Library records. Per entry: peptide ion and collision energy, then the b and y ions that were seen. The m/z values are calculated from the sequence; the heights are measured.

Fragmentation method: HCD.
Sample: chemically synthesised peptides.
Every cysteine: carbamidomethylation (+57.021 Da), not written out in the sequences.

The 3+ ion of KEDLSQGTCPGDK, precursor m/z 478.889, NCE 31
* 147.113=14 <y1+>
* 208.611=5 <y4++>
* 258.145=5 <b2+>
* 262.140=6 <y2+>
* 287.148=3 <b5++>
* 288.626=5 <y5++>
* 319.161=12 <y3+>
* 373.172=13 <b3+>
* 379.688=2 <b7++>
* 416.214=100 <y4+>
* 486.256=23 <b4+>
* 573.288=15 <b5+>
* 576.245=26 <y5+>
* 677.292=11 <y6+>
* 701.346=5 <b6+>
* 734.314=48 <y7+>
* 758.368=5 <b7+>

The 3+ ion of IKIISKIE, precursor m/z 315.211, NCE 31
* 148.060=43 <y1+>
* 242.186=100 <b2+>
* 261.145=61 <y2+>
* 355.270=59 <b3+>
* 389.239=50 <y3+>
* 415.771=20 <y7++>
* 476.271=93 <y4+>
* 555.386=22 <b5+>
* 589.356=33 <y5+>
* 683.481=7 <b6+>
* 702.440=17 <y6+>

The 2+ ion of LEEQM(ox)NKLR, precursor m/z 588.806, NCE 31
* 175.119=48 <y1+>
* 243.134=100 <b2+>
* 288.203=30 <y2+>
* 372.177=18 <b3+>
* 403.221=20 <y6++>
* 416.298=16 <y3+>
* 467.742=82 <y7++>
* 530.341=36 <y4+>
* 532.264=80 <y8++>
* 677.376=32 <y5+>
* 805.435=38 <y6+>
* 934.477=84 <y7+>
* 1002.492=7 <b8+>
* 1063.520=16 <y8+>

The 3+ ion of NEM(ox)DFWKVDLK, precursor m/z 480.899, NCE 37
* 147.113=66 <y1+>
* 244.093=5 <b2+>
* 260.197=100 <y2+>
* 301.697=2 <y5++>
* 375.224=27 <y3+>
* 391.128=1 <b3+>
* 394.737=4 <y6++>
* 468.271=5 <y7++>
* 474.292=30 <y4+>
* 506.155=2 <b4+>
* 525.785=4 <y8++>
* 599.302=2 <y9++>
* 602.387=24 <y5+>
* 653.224=2 <b5+>
* 788.466=17 <y6+>
* 935.535=4 <y7+>
* 1050.562=2 <y8+>

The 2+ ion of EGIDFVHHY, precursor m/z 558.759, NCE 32
* 182.081=21 <y1+>
* 187.071=32 <b2+>
* 300.155=3 <b3+>
* 319.140=100 <y2+>
* 351.672=10 <y5++>
* 409.185=24 <y6++>
* 415.182=4 <b4+>
* 456.199=74 <y3+>
* 465.727=7 <y7++>
* 468.222=5 <b8++>
* 494.238=8 <y8++>
* 555.267=41 <y4+>
* 702.336=50 <y5+>
* 798.378=3 <b7+>
* 817.363=96 <y6+>
* 930.447=8 <y7+>
* 935.437=4 <b8+>
* 987.468=7 <y8+>

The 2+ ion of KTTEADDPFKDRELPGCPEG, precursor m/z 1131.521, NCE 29
* 230.150=2 <b2+>
* 302.135=33 <y3+>
* 331.198=1 <b3+>
* 460.240=6 <b4+>
* 462.165=9 <y4+>
* 519.187=2 <y5+>
* 531.277=7 <b5+>
* 616.240=63 <y6+>
* 646.304=29 <b6+>
* 729.324=8 <y7+>
* 751.359=4 <y13++>
* 761.331=100 <b7+>
* 767.363=1 <b13++>
* 808.872=3 <y14++>
* 823.905=5 <b14++>
* 866.386=2 <y15++>
* 872.431=6 <b15++>
* 900.942=4 <b16++>
* 901.904=4 <y16++>
* 966.426=3 <y17++>
* 980.957=43 <b17++>
* 1005.452=2 <b9+>
* 1014.467=18 <y9+>
* 1016.949=16 <y18++>
* 1029.484=3 <b18++>
* 1067.473=18 <y19++>
* 1094.005=20 <b19++>
* 1129.494=9 <y10+>
* 1133.547=4 <b10+>
* 1248.574=6 <b11+>
* 1257.589=3 <y11+>
* 1404.658=2 <y12+>
* 1501.710=21 <y13+>
* 1616.737=2 <y14+>

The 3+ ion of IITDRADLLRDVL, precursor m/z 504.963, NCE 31
* 132.102=1 <y1+>
* 227.175=4 <b2+>
* 535.819=6 <y9++>
* 593.333=3 <y10++>
* 641.859=2 <b11++>
* 643.857=100 <y11++>
* 691.394=5 <b12++>
* 700.399=36 <y12++>
* 728.466=3 <y6+>

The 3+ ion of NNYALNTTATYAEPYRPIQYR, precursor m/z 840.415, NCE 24
* 175.119=4 <y1+>
* 229.093=44 <b2+>
* 392.156=46 <b3+>
* 463.194=22 <b4+>
* 546.801=2 <y8++>
* 576.278=8 <b5+>
* 646.841=3 <y10++>
* 690.321=4 <b6+>
* 728.373=5 <y11++>
* 778.896=8 <y12++>
* 791.368=2 <b7+>
* 814.415=22 <y13++>
* 864.939=25 <y14++>
* 915.463=37 <y15++>
* 972.484=100 <y16++>
* 1029.026=88 <y17++>
* 1064.545=84 <y18++>
* 1146.076=33 <y19++>